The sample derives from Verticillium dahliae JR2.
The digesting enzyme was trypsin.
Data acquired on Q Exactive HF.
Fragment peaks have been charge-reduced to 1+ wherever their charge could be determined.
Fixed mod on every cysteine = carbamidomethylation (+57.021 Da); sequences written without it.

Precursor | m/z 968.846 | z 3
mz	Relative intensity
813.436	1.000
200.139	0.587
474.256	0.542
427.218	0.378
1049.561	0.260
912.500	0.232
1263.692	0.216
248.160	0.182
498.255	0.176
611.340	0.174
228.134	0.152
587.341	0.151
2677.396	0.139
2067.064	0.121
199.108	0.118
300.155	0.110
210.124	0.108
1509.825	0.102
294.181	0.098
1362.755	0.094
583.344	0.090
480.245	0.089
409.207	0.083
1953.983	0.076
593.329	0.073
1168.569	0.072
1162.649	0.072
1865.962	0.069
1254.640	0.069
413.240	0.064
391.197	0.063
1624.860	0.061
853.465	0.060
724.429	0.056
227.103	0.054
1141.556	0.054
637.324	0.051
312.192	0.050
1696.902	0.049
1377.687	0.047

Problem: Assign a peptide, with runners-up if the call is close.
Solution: QVPTLDALLEEADFVTLHVPELPETK 0.99

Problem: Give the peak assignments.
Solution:
mz,ion
199.108,internal PT
200.139,a2+
210.124,b2-H2O+
227.103,internal PE
228.134,b2+
248.160,y2+
294.181,internal PTL-H2O
300.155,internal LDA
312.192,internal PTL
409.207,b4-NH3+
413.240,internal LDAL
427.218,internal PTLD
474.256,y4+
498.255,internal PTLDA
587.341,y5+
611.340,internal PTLDAL
637.324,b6-NH3+
813.436,y7+
912.500,y8+
1049.561,y9+
1162.649,y10+
1263.692,y11+
1362.755,y12+
1377.687,b13-H2O+
1509.825,y13+
1624.860,y14+
1953.983,y17+
2067.064,y18+
2677.396,y24+

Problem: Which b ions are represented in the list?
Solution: b2.